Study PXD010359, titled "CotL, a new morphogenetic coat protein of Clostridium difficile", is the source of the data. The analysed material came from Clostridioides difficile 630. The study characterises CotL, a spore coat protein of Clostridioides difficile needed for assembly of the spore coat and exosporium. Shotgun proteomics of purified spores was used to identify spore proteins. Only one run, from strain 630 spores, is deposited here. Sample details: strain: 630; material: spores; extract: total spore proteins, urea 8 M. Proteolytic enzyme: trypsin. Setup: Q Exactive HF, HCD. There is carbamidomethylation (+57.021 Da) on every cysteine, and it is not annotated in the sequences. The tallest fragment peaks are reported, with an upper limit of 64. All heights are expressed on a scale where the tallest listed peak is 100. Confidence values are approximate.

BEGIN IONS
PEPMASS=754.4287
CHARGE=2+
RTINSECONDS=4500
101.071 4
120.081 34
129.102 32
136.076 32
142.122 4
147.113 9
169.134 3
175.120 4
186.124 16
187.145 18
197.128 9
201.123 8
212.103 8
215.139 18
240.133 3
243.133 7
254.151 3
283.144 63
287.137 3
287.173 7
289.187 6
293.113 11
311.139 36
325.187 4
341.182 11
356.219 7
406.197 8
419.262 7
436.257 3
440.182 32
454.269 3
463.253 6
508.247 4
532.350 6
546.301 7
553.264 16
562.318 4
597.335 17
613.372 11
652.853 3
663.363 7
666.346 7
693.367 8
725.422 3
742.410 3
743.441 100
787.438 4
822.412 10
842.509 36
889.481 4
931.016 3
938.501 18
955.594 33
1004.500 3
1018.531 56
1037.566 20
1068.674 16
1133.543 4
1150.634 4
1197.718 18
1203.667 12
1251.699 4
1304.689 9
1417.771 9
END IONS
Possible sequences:
1) FYELLVPNLSGKK: 99%
Calculated monoisotopic mass: 1506.8446 Da
Explained intensity: 68%
Backbone bonds with an ion: 8 of 12
Protein's organism: Clostridioides difficile
Order not fixed by the main ion series: F1-Y2, P7-N8, S10-K12
Fragment annotation: 120.081 -> F immonium, 129.102 -> y1-H2O+, 136.076 -> Y immonium, 147.113 -> y1+, 169.134 -> internal VP-CO, 186.124 -> internal GK, 197.128 -> internal VP, 201.123 -> internal LS, 212.103 -> internal PN, 215.139 -> internal EL-CO, 243.133 -> internal EL, 283.144 -> a2+, 293.113 -> internal YE, 311.139 -> b2+, 325.187 -> internal PNL, 356.219 -> internal ELL, 406.197 -> internal YEL, 419.262 -> y4+, 440.182 -> b3+, 532.350 -> y5+, 553.264 -> b4+, 597.335 -> internal PNLSGK, 666.346 -> b5+, 725.422 -> y7-H2O+, 743.441 -> y7+, 842.509 -> y8+, 955.594 -> y9+, 1068.674 -> y10+, 1197.718 -> y11+